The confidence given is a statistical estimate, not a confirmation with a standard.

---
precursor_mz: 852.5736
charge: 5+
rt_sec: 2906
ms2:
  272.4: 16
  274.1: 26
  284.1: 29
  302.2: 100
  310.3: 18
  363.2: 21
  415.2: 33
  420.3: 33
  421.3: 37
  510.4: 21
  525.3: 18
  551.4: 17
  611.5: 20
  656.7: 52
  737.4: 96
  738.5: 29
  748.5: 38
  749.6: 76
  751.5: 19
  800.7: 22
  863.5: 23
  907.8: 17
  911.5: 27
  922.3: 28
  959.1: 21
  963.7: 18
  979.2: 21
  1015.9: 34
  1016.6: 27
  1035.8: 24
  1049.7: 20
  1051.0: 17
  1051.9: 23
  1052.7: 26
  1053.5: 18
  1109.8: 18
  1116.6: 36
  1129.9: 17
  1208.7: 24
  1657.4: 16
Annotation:
m/z 363.2: y3 +STR
m/z 510.4: y4 +F
m/z 611.5: y5 +T
m/z 748.5: y6 +H
m/z 863.5: y7 +D
m/z 1049.7: y8 +W
m/z 525.3: y8++
m/z 656.7: y10++ +FD
m/z 749.6: y12++ +AD
m/z 1109.8: y19++
m/z 302.2: b3 +TVT
m/z 911.5: b9
m/z 1208.7: b23++ or y21-H2O++
Ranking:
#1 TVTNAEGHTETTKEVVKSEDGSDC(pam)GDADFDWDHTFSTR - 35%
#2 none of these - 65%

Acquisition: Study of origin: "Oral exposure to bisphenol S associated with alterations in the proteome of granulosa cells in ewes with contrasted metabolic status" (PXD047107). Organism of origin: Ovis aries. Conditions of this sample: strain: Ile-de-France; material: granulosa cells from preovulatory follicles; fraction: gel band 1. Proteins were proteolysed with trypsin. Tandem mass spectra were obtained on LTQ Orbitrap Velos. Low-resolution MS/MS; allow 0.5 m/z on fragment masses.